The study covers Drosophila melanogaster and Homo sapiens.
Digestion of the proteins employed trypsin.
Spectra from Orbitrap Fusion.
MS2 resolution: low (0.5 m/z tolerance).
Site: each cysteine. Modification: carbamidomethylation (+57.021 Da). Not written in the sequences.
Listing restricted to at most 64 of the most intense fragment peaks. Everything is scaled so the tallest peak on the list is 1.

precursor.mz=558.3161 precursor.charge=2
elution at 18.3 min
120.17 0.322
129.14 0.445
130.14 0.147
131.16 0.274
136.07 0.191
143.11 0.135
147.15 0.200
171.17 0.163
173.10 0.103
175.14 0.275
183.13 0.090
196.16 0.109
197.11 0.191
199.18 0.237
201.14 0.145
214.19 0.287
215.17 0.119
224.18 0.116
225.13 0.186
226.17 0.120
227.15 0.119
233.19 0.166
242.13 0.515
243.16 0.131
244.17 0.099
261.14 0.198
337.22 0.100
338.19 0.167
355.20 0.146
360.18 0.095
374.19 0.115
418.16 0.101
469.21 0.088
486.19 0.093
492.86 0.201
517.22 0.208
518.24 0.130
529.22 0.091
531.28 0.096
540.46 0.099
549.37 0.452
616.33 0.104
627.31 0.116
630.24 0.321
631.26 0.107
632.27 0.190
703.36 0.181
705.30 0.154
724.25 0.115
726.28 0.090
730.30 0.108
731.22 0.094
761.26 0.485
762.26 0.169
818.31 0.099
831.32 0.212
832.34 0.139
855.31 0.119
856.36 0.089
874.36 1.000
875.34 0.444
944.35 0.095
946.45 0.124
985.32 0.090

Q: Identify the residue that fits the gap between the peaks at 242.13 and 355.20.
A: The gap is 113.07, which matches leucine or isoleucine (L/I), residue mass 113.08.

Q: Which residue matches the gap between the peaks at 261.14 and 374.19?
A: It works out to 113.05, which fits leucine or isoleucine (L/I) (residue mass 113.08).

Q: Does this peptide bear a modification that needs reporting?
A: Nope.

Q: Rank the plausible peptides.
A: QLLMAGQINK [99%]

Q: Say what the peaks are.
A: 129.14 is y1-18, 147.15 is y1, 214.19 is a2, 224.18 is b2-18, 225.13 is b2-17, 242.13 is b2, 261.14 is y2, 337.22 is b3-18, 338.19 is b3-17, 355.20 is b3, 374.19 is y3, 469.21 is b4-17, 486.19 is b4, 549.37 is prec-18^2, 630.24 is y6, 631.26 is y6 isotope, 724.25 is b7-18, 761.26 is y7, 762.26 is y7 isotope, 855.31 is b8, 874.36 is y8, 875.34 is y8 isotope

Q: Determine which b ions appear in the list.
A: b2, b3, b4 and b8.

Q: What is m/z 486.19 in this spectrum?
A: m/z 486.19 is assigned as b4, that is, the first 4 residues (QLLM), charge 1+.

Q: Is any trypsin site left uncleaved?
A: Zero.